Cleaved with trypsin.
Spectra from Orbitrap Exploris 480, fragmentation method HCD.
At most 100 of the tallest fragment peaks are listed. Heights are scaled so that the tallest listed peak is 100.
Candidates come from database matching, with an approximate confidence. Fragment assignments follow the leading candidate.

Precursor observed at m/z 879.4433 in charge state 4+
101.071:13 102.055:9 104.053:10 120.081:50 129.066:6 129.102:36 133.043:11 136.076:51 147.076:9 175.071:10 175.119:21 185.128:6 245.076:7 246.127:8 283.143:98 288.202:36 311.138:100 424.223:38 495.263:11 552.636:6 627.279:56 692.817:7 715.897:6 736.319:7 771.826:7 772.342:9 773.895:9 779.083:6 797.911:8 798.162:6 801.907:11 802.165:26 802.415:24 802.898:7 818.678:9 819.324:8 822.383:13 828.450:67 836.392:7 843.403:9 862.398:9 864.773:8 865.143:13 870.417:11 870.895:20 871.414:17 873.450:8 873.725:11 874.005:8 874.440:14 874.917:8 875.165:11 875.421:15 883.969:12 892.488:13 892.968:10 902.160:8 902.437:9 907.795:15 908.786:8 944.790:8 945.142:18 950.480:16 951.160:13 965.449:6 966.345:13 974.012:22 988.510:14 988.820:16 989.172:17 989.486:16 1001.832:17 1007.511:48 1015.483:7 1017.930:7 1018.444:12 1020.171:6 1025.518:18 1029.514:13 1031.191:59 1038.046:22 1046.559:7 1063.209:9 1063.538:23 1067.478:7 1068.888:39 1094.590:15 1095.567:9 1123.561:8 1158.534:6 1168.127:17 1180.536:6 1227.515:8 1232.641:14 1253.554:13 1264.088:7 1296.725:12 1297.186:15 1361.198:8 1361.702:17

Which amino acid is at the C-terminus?
Arginine, symbol R.

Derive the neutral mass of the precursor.
With 1.00728 as the proton mass, (m/z − 1.00728) × 4 = 3513.744 Da.

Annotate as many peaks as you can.
  175.12 y1
  1046.56 y10
  715.90 y13^2+
  828.45 y15^2+
  552.64 y15^3+
  892.49 y16^2+
  974.01 y17^2+
  1038.05 y18^2+
  1094.59 y19^2+
  1168.13 y20^2+
  779.08 y20^3+
  1232.64 y21^2+
  864.77 y22^3+
  1361.20 y23^2+
  907.80 y23^3+
  950.48 y24^3+
  988.51 y25^3+
  1007.51 y26^3+
  1031.19 y27^3+
  1068.89 y28^3+
  801.91 y28^4+
  311.14 b2
  424.22 b3
  495.26 b4
  1180.54 b10
  883.97 y16-17^2+
  1029.51 y18-17^2+
  283.14 a2
  129.07 internal-AG
  185.13 internal-LA
  101.07 imm. Q
  102.06 imm. E
  120.08 imm. F
  136.08 imm. Y
  802.17 y28^4+ iso1
  802.42 y28^4+ iso2
  1361.70 y23^2+ iso1

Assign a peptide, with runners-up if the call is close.
FYLAGNQEQEFLQYQPQKQQGGTQSQKGKR
Posterior probability: 99%